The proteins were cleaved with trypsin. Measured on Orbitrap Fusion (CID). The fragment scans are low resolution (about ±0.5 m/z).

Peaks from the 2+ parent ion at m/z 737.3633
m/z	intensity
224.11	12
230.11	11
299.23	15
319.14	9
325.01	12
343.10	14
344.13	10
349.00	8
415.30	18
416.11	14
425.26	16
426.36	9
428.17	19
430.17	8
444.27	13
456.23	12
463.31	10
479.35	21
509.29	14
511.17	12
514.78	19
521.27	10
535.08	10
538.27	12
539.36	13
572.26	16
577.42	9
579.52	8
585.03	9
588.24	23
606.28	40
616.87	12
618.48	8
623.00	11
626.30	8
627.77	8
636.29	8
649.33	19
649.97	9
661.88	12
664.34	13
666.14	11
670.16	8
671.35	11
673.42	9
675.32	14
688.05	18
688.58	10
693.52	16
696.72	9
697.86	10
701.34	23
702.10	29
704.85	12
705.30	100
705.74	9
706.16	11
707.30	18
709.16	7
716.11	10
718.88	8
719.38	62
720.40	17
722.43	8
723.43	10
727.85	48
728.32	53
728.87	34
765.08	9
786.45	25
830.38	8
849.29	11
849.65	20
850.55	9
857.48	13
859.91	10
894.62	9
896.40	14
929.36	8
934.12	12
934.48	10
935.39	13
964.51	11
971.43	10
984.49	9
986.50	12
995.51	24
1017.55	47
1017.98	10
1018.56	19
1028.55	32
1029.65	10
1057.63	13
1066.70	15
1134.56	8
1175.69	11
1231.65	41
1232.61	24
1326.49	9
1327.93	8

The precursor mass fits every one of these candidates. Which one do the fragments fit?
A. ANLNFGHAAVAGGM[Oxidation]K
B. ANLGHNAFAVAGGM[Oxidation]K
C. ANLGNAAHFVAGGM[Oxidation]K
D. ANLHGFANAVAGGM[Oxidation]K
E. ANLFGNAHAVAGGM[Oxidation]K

Selected: E, ANLFGNAHAVAGGM[Oxidation]K.

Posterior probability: 99%
Assignments: {"precursor-H2O++": 728.32, "y11": 1028.55, "y14++": 702.10, "y8": 786.45, "b10": 995.51, "y5": 479.35, "b4-H2O": 428.17, "y11++": 514.78, "y7": 649.33, "b3": 299.23, "b9": 896.40, "y9": 857.48, "y12": 1175.69, "b7-NH3": 671.35, "y11 isotope": 1029.65, "y10": 971.43}